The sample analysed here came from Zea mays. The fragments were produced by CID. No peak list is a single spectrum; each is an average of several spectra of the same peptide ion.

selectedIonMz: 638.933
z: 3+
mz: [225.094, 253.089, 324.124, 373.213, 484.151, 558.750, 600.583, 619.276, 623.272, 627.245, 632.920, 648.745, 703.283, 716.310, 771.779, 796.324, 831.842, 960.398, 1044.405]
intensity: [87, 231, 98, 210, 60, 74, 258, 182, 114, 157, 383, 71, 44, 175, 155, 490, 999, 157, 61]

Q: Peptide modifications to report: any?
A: Yep: carbamidomethylation on C4.

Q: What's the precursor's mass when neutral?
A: Neutral mass = 3 × (m/z − 1.00728) = 1913.777 Da.

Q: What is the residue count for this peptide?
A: The peptide is 15 residues long.

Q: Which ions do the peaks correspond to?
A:
- y3+ +TPR, 373.213
- y5+ +MD, 619.276
- y8+ +PED, 960.398
- y9++ +R, 558.750
- y10++ +E, 623.272
- y11++ +W, 716.310
- y12++ +C(cam), 796.324
- y13++ +A, 831.842
- y14+++ +H, 600.583
- b2+ +DH, 253.089
- b3+ +A, 324.124
- b4+ +C(cam), 484.151
- b10++, 648.745
- b12++ +MD, 771.779
- a2+, 225.094
- precursor-H2O+++, 632.920

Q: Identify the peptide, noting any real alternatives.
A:
* DHAC(cam)WERPEDMDTPR - 99%